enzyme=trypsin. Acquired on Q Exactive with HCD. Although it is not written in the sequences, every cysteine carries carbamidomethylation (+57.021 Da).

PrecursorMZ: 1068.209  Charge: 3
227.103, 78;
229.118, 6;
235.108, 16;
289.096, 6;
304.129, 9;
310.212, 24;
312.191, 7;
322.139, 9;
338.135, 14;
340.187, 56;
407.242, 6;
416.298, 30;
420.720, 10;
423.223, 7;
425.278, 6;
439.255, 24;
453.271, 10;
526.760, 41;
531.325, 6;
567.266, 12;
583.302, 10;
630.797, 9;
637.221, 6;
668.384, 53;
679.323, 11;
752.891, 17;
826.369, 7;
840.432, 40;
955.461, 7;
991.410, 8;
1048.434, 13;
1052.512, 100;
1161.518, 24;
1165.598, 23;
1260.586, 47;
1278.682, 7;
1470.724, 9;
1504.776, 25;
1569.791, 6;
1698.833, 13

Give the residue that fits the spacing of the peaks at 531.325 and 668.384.
Between the peaks lies a gap of 137.059, matching histidine (H), for which the residue mass is 137.059.

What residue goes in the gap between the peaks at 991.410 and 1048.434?
With a residue mass of 57.021, glycine (G) matches the gap of 57.024.

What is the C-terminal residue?
Arginine (R)

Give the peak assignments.
y3 +LKR at 416.298; y4 +D at 531.325; y5 +H at 668.384; y7 +GD at 840.432; y7^2 at 420.720; y8 +D at 955.461; y9 +P at 1052.512; y9^2 at 526.760; y10 +L at 1165.598; y10^2 at 583.302; y11 +I at 1278.682; y13 +PE at 1504.776; y13^2 at 752.891; b2 +YA at 235.108; b3 +S at 322.139; b8 at 991.410; b9 +G at 1048.434; b10 +I at 1161.518; b11 +V at 1260.586; b11^2 at 630.797; b12^2 +P at 679.323; b13 +I at 1470.724; b14 +V at 1569.791; b15 +E at 1698.833; b3-H2O at 304.129; internal EP at 227.103; internal VE at 229.118; internal CQ at 289.096; internal IVP at 310.212; internal PEI at 340.187; internal HGIV at 407.242; internal PIVE at 439.255; internal PEIL at 453.271; internal PDGDHD at 637.221

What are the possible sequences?
YASICQMHGIVPIVEPEILPDGDHDLKR
Confidence: confident, 99%

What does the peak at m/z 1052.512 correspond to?
The peak at m/z 1052.512 is the ion y9, which here means the last 9 residues (PDGDHDLKR), charge 1+.

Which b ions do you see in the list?
b2, b3, b8, b9, b10, b11, b12, b13, b14 and b15.

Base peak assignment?
Identity of m/z 1052.512: y9 - the last 9 residues (PDGDHDLKR), charge 1+.

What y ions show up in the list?
y3, y4, y5, y7, y8, y9, y10, y11 and y13.